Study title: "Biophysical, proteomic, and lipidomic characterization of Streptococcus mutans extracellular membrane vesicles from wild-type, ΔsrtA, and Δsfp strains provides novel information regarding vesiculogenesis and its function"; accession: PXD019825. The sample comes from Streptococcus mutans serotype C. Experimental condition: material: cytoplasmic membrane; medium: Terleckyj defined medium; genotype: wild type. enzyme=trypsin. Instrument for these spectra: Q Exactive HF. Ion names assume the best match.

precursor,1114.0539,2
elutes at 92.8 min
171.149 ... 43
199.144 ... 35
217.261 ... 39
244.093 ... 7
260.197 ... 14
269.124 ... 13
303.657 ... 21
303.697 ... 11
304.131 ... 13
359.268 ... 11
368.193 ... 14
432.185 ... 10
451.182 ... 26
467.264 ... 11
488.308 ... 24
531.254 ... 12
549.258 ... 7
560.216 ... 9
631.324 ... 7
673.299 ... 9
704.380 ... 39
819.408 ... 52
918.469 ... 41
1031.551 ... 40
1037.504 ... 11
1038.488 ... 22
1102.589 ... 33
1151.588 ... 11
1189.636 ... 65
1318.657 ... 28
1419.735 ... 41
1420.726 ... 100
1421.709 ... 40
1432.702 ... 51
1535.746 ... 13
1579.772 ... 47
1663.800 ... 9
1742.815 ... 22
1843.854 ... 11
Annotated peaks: y11 = 1189.64, y7 = 819.41, y13 = 1432.70, y14 = 1579.77, a2 = 171.15, y8 = 918.47, y9 = 1031.55, y6 = 704.38, b2 = 199.14, y10 = 1102.59, y12 = 1318.66, y4 = 488.31, b10 = 1038.49, y15 = 1742.82, y2 = 260.20, b6-H2O = 467.26, y3 = 359.27, internal NE = 244.09
Match: VVAGGTYFNESALVDSEEVIK
Estimated confidence: good
Modified residues: none; Chemical formula: C99H155N23O35; Monoisotopic mass: 2226.1056 Da; Precursor error: -5.5 ppm; Bond coverage: 14 of 20; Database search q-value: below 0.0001; Source protein: Acetate kinase (ackA, Q8DS57); Precursor neutral mass: 2226.093 Da